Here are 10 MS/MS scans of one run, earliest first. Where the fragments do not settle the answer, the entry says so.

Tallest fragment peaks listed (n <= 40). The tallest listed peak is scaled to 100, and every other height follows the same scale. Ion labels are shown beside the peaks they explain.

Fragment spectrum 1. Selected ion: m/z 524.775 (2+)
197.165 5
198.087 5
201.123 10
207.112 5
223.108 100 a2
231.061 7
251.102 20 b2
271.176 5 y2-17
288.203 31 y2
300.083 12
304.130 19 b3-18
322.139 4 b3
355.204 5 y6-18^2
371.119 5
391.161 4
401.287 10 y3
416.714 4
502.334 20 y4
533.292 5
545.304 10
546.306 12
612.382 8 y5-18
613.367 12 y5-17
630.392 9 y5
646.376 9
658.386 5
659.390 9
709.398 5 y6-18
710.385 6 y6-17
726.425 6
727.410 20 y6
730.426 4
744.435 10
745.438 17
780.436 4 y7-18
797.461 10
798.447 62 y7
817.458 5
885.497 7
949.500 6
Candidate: SYAN[Ammonia-loss]QTLLR
Assignment confidence: likely
Other contenders: none
Neutral mass: 1047.535 Da

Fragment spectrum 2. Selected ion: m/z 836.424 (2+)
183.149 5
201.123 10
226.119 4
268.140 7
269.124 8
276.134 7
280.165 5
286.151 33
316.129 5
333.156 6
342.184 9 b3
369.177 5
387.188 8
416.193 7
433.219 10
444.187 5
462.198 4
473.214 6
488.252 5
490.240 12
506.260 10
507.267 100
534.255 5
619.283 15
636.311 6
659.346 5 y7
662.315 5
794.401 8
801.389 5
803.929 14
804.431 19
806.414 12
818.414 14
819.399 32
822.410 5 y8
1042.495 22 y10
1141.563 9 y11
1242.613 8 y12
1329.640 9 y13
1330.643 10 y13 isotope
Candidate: MPLSTVGYYGIGGEAR picked at isotope +1
Assignment confidence: very likely
Other contenders: none
Explained intensity: 17%; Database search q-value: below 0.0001; Neutral mass: 1670.833 Da (M+1 peak)

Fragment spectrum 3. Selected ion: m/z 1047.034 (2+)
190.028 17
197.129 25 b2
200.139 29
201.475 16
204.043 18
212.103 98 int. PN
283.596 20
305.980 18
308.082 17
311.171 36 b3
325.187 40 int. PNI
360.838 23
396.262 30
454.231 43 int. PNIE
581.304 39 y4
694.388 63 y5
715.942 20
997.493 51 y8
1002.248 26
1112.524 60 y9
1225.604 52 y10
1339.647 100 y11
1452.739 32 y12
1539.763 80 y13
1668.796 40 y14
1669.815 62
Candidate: VPNIESLNLDSTDIKYDR picked at isotope +1
Assignment confidence: near certain
Other contenders: none
Explained intensity: 72%; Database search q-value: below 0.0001; Neutral mass: 2092.053 Da (M+1 peak)

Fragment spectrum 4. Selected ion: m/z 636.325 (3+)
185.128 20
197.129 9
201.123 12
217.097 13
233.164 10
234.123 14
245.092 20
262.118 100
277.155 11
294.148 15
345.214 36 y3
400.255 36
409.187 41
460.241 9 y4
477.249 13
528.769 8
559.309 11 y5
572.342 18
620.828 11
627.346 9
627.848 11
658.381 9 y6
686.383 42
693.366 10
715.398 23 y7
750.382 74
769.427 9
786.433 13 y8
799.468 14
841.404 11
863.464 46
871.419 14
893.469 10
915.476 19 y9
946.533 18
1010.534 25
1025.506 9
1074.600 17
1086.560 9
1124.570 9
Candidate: TEQYENLIEAGVVDPTK picked at isotope +1
Assignment confidence: very likely
Other contenders: none
Explained intensity: 15%; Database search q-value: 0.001; Neutral mass: 1905.953 Da (M+1 peak)

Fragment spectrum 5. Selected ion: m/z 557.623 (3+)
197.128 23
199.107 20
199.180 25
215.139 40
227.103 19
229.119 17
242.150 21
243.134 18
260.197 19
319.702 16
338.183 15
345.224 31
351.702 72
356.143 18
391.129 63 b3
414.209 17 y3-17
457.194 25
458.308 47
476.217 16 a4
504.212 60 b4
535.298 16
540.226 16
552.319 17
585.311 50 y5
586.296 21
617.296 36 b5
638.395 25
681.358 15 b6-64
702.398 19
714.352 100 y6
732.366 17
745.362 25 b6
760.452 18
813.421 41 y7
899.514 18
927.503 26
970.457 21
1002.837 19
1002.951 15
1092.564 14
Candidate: M[Oxidation]DQLIQLVEAT[Dehydrated]QQR
Assignment confidence: very likely
Other contenders: none
Explained intensity: 38%; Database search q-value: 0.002; Neutral mass: 1669.847 Da

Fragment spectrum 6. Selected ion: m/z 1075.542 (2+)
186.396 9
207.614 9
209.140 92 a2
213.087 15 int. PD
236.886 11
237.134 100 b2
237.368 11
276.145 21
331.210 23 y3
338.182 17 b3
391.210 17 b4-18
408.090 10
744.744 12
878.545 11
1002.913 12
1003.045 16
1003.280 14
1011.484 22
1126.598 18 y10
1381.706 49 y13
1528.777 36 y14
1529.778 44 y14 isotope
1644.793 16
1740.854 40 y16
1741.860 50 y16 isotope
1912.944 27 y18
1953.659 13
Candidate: HVTAPDFPTGGIIYGYEGVR picked at isotope +1
Assignment confidence: very likely
Other contenders: none
Explained intensity: 74%; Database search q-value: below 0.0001; Neutral mass: 2149.069 Da (M+1 peak)

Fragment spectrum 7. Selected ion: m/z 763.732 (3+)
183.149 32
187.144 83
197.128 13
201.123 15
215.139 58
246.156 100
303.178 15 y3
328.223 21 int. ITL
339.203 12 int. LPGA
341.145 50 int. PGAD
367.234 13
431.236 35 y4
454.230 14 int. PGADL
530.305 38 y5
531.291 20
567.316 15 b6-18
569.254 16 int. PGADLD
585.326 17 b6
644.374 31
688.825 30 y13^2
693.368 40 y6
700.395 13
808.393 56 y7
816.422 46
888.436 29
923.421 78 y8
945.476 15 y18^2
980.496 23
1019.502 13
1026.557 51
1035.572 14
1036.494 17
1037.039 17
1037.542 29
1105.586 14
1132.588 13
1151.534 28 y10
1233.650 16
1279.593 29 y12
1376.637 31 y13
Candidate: IGVESVITLPGADLDDYVQAGR picked at isotope +1
Assignment confidence: near certain
Other contenders: none
Explained intensity: 45%; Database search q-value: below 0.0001; Neutral mass: 2288.174 Da (M+1 peak)

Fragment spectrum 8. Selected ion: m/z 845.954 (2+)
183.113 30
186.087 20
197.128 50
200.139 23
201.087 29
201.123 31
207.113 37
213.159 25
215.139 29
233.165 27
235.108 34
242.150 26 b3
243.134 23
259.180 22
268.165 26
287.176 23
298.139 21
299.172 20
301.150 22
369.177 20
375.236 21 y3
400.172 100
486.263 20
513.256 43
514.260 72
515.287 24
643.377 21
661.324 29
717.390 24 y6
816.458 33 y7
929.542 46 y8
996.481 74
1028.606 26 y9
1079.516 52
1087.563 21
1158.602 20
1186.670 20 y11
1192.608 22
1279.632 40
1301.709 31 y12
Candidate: GALFDGTVLVINDVTR picked at isotope +1
Assignment confidence: very likely
Other contenders: none
Explained intensity: 18%; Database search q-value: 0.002; Neutral mass: 1689.893 Da (M+1 peak)

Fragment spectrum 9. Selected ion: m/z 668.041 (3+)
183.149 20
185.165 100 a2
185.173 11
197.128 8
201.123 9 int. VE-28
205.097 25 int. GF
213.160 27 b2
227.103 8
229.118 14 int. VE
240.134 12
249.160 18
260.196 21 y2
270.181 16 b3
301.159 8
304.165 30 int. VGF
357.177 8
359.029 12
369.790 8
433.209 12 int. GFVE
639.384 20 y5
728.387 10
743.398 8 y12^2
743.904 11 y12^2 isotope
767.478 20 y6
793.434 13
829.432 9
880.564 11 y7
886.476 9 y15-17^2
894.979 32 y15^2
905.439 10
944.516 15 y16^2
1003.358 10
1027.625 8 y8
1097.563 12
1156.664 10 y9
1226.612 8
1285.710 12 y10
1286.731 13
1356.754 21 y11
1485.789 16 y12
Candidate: IVGFVEAEEFLKHLEKL picked at isotope +1
Assignment confidence: near certain
Other contenders: none
Explained intensity: 69%; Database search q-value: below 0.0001; Neutral mass: 2001.101 Da (M+1 peak)

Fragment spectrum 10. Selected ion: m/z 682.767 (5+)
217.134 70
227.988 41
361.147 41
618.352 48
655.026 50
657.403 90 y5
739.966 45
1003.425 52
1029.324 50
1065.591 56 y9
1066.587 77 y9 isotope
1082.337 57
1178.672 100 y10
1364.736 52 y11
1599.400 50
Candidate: GPIIFTYAPFNNILAFQHWIGGFFPKKER picked at isotope +1
Assignment confidence: toss-up
Other contenders: none
Neutral mass: 3408.799 Da (M+1 peak)

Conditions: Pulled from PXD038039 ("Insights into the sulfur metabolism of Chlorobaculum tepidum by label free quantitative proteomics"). The sample was taken from Chlorobaculum tepidum TLS. The sample: material: whole cell lysate; time: 40 hours post incubation. The enzyme used for digestion was trypsin. Frag. method: HCD.